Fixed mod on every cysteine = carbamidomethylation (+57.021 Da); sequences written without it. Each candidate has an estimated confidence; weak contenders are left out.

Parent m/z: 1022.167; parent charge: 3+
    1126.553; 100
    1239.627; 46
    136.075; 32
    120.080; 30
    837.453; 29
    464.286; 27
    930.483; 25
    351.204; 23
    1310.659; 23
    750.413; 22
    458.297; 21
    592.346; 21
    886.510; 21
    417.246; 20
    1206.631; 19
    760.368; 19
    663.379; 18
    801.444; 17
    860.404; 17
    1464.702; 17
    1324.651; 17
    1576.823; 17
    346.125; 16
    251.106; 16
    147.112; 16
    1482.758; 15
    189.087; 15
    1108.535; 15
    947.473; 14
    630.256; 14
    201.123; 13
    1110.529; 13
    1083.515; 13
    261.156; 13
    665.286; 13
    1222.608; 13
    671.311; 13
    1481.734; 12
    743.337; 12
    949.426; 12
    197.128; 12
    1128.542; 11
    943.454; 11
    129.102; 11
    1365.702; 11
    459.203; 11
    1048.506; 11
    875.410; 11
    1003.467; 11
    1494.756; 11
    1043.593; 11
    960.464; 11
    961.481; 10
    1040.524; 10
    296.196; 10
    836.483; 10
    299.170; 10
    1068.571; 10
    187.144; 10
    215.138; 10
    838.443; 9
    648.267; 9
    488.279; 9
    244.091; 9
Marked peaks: Imm-F (120.080), y1-18 (129.102), y1 (147.112), int TI-28 (187.144), b2 (189.087), int TI-18 (197.128), int VT (201.123), int TI (215.138), int NAL (299.170), int TDE (346.125), y3 (351.204), y4 (464.286), y6 (592.346), b6-17 (648.267), y7 (663.379), b6 (665.286), y8 (750.413), b7-18 (760.368), y9 (837.453), b8-17 (860.404), b9-18 (960.464), y11-18 (1108.535), y11 (1126.553), y12-17 (1222.608), y12 (1239.627), y13 (1310.659), y15-17 (1464.702), y15 (1481.734)
Call: STFNNTIVTITDEFGNALSW[+15.9949]SSAGALGFK 40%; alternatively other 60%

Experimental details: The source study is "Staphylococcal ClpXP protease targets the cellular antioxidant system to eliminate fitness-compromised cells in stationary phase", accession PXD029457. The sample was prepared from Staphylococcus aureus. Digestion was done with trypsin. Data acquired on Orbitrap Fusion Lumos.